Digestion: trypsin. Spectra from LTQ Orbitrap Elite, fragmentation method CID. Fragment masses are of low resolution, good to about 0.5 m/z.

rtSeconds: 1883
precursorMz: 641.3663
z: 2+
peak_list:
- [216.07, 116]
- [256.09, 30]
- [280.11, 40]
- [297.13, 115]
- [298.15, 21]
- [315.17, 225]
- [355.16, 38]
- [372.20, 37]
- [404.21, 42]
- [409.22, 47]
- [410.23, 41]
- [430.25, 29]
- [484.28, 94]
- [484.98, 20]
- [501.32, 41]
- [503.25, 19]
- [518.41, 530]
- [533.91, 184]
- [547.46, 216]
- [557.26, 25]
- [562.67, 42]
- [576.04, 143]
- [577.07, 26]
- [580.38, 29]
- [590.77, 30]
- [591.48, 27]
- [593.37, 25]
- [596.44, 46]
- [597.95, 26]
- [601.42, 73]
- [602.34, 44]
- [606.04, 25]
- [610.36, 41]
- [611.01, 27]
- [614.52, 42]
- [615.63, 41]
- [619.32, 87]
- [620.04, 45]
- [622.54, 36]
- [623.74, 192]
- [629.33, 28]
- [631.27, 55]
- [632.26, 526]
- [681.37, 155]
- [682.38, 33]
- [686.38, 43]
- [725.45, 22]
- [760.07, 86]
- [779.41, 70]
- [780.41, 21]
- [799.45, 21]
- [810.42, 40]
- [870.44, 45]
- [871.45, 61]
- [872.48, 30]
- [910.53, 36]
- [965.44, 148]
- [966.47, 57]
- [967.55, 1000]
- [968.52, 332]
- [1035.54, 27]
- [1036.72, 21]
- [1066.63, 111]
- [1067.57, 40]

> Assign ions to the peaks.
372.20: y3, 557.26: y5, 686.38: y6, 799.45: y7, 870.44: y8, 967.55: y9, 484.28: y9(2+), 1066.63: y10, 533.91: y10(2+), 597.95: y11(2+), 216.07: b2, 315.17: b3, 596.44: b6, 725.45: b7, 910.53: b9, 297.13: b3-18, 779.41: b8-17, 632.26: precursor-18(2+), 780.41: b8-17 13C, 968.52: y9 13C, 1067.57: y10 13C

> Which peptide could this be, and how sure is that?
1) SKVPALEANPQK - 99%

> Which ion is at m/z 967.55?
m/z 967.55 represents y9, namely the last 9 residues (PALEANPQK), charge 1+.

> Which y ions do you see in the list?
y3, y5, y6, y7, y8, y9, y10 and y11.

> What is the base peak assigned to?
The peak at m/z 967.55 is assigned to y9, which represents the last 9 residues (PALEANPQK), charge 1+.